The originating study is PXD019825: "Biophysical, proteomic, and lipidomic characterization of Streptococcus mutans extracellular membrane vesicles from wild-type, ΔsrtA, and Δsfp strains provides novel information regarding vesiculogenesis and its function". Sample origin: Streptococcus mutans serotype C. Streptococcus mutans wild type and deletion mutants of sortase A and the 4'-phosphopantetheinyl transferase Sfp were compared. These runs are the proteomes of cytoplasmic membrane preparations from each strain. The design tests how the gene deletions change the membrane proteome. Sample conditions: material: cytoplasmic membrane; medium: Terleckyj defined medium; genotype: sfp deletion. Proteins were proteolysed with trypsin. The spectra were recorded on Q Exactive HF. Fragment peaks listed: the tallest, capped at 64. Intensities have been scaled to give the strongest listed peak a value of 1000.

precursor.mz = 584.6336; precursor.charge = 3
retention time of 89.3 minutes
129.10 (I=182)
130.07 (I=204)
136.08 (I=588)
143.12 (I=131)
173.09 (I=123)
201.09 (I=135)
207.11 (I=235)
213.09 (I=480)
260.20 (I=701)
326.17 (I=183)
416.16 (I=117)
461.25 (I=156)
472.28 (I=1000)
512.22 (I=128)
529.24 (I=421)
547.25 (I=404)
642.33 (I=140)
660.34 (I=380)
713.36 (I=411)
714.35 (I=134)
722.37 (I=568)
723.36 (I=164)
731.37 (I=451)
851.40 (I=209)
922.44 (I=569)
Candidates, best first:
- QM[+15.9949]ASILAVAESYPDLK | confident
Modifications: oxidation on M2 | Formula: C77H126N18O26S | Calculated monoisotopic mass: 1750.8811 Da | Precursor error: -1.2 ppm | Bonds covered: 8 of 15 | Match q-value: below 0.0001 | Source protein: LemA family protein (lemA, Q93D94)
Ion assignments:
129.10 (I=182) = y1-H2O
130.07 (I=204) = ?
136.08 (I=588) = imm(Y)
143.12 (I=131) = ?
173.09 (I=123) = int(AE-CO)
201.09 (I=135) = int(AE)
207.11 (I=235) = ?
213.09 (I=480) = int(PD)
260.20 (I=701) = y2
326.17 (I=183) = int(PDL)
416.16 (I=117) = b4-H2O
461.25 (I=156) = ?
472.28 (I=1000) = y4
512.22 (I=128) = ?
529.24 (I=421) = b5-H2O
547.25 (I=404) = b5
642.33 (I=140) = b6-H2O
660.34 (I=380) = b6
713.36 (I=411) = b7-H2O
714.35 (I=134) = b7-NH3
722.37 (I=568) = y6
723.36 (I=164) = ?
731.37 (I=451) = b7
851.40 (I=209) = y7
922.44 (I=569) = y8